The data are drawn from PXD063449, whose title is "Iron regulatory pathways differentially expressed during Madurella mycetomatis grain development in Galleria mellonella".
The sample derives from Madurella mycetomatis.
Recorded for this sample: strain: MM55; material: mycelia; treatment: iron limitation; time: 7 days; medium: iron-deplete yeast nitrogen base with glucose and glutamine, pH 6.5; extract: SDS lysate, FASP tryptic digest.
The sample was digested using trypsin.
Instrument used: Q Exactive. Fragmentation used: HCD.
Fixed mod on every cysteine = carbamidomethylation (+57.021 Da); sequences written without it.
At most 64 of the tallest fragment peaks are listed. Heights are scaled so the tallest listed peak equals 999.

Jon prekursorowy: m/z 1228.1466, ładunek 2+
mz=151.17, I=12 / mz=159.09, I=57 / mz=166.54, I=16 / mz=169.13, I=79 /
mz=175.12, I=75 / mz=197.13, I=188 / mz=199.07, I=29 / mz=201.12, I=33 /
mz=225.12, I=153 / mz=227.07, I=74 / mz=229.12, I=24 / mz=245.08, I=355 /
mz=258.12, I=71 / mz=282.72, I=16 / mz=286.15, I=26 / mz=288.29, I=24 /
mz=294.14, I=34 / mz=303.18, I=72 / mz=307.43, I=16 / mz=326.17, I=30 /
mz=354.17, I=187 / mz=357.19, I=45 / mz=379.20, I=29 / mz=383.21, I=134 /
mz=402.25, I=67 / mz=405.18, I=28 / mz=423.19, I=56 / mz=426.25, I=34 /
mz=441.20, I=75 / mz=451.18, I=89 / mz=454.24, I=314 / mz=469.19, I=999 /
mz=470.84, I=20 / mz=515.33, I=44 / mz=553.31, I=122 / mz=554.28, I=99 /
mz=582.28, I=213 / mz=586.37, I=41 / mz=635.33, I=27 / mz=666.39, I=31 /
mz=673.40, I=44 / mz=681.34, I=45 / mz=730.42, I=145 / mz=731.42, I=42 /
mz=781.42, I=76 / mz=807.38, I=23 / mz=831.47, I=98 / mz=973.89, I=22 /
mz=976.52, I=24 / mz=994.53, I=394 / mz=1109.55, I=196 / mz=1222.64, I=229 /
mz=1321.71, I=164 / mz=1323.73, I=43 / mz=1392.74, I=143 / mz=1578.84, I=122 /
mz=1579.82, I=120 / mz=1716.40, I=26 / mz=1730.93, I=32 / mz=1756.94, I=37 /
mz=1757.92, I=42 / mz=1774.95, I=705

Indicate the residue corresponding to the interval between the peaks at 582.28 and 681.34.
Here the gap is 99.06, a match for valine (V) with its residue mass of 99.07.

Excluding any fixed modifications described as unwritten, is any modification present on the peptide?
Yes; cyclisation to pyroglutamate on the N-terminus.

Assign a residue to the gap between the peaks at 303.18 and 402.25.
Peak-to-peak difference 99.07; matches valine (V), residue mass 99.07.

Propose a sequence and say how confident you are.
[Gln->pyro-Glu]-QLEDLVPVWAVLDYTGSALVQR (confidence 99%)

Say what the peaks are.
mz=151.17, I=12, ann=unassigned / mz=159.09, I=57, ann=immonium W / mz=166.54, I=16, ann=unassigned / mz=169.13, I=79, ann=unassigned /
mz=175.12, I=75, ann=y1 / mz=197.13, I=188, ann=a2 / mz=199.07, I=29, ann=unassigned / mz=201.12, I=33, ann=DL-CO internal /
mz=225.12, I=153, ann=b2 / mz=227.07, I=74, ann=ED-H2O internal / mz=229.12, I=24, ann=DL internal / mz=245.08, I=355, ann=ED internal /
mz=258.12, I=71, ann=WA internal / mz=282.72, I=16, ann=unassigned / mz=286.15, I=26, ann=y2-NH3 / mz=288.29, I=24, ann=unassigned /
mz=294.14, I=34, ann=unassigned / mz=303.18, I=72, ann=y2 / mz=307.43, I=16, ann=unassigned / mz=326.17, I=30, ann=a3 /
mz=354.17, I=187, ann=b3 / mz=357.19, I=45, ann=VWA internal / mz=379.20, I=29, ann=unassigned / mz=383.21, I=134, ann=PVW internal /
mz=402.25, I=67, ann=y3 / mz=405.18, I=28, ann=unassigned / mz=423.19, I=56, ann=unassigned / mz=426.25, I=34, ann=unassigned /
mz=441.20, I=75, ann=a4 / mz=451.18, I=89, ann=b4-H2O / mz=454.24, I=314, ann=PVWA internal / mz=469.19, I=999, ann=b4 /
mz=470.84, I=20, ann=unassigned / mz=515.33, I=44, ann=y4 / mz=553.31, I=122, ann=PVWAV internal / mz=554.28, I=99, ann=unassigned /
mz=582.28, I=213, ann=b5 / mz=586.37, I=41, ann=y5 / mz=635.33, I=27, ann=unassigned / mz=666.39, I=31, ann=PVWAVL internal /
mz=673.40, I=44, ann=y6 / mz=681.34, I=45, ann=b6 / mz=730.42, I=145, ann=y7 / mz=731.42, I=42, ann=unassigned /
mz=781.42, I=76, ann=unassigned / mz=807.38, I=23, ann=unassigned / mz=831.47, I=98, ann=y8 / mz=973.89, I=22, ann=unassigned /
mz=976.52, I=24, ann=y9-H2O / mz=994.53, I=394, ann=y9 / mz=1109.55, I=196, ann=y10 / mz=1222.64, I=229, ann=y11 /
mz=1321.71, I=164, ann=y12 / mz=1323.73, I=43, ann=unassigned / mz=1392.74, I=143, ann=y13 / mz=1578.84, I=122, ann=y14 /
mz=1579.82, I=120, ann=unassigned / mz=1716.40, I=26, ann=unassigned / mz=1730.93, I=32, ann=unassigned / mz=1756.94, I=37, ann=y16-H2O /
mz=1757.92, I=42, ann=y16-NH3 / mz=1774.95, I=705, ann=y16

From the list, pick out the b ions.
b2, b3, b4, b5 and b6.

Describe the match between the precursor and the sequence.
Theoretical m/z = 1228.1470, thus error = -0.3 ppm.